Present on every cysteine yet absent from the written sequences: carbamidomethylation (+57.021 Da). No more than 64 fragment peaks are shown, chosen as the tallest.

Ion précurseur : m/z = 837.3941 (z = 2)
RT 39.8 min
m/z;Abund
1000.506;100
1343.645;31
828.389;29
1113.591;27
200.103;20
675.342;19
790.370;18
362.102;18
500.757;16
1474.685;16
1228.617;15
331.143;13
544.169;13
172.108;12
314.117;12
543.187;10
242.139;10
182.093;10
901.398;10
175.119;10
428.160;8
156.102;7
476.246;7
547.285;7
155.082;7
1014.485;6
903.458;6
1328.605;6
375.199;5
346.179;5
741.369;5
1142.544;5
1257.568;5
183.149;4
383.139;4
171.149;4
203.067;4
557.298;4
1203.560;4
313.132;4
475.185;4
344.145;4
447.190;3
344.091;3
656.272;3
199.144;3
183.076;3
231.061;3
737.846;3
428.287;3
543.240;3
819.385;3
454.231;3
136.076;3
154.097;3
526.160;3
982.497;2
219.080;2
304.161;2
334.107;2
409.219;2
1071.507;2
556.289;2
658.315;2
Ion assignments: immonium Y (136.076), a(2) (171.149), y(1) (175.119), b(2) (199.144), b(3) (346.179), y(3) (409.219), y(4) (556.289), y(6) (741.369), precursor-H2O++ (828.389), y(7) (901.398), y(8) (1014.485), y(9) (1142.544), y(10) (1257.568), y(11) (1328.605)
Ranked matches:
1. VVM(ox)ADQLCGQFYAR (confidence 0.99)
Mods: oxidation on M3; Formula: C72H112N20O22S2; Intensity explained: 16%; Backbone bonds with an ion: 10 of 13; Protein's organism: Synechocystis sp.; Measured neutral mass: 1672.774 Da; Order not fixed by the main ion series: G9-Q10, Y12-A13

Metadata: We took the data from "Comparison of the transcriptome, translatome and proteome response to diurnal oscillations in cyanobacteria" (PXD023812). Organism(s): Synechocystis sp. PCC 6803 substr. GT-I. Sample conditions: strain: PCC 6803 substrain GT-I; material: cells; medium: BG-11; setting: turbidostat photobioreactor, artificial day-night light regime, 7% CO2. The protease used was trypsin. Instrument: Q Exactive HF (fragmentation by HCD).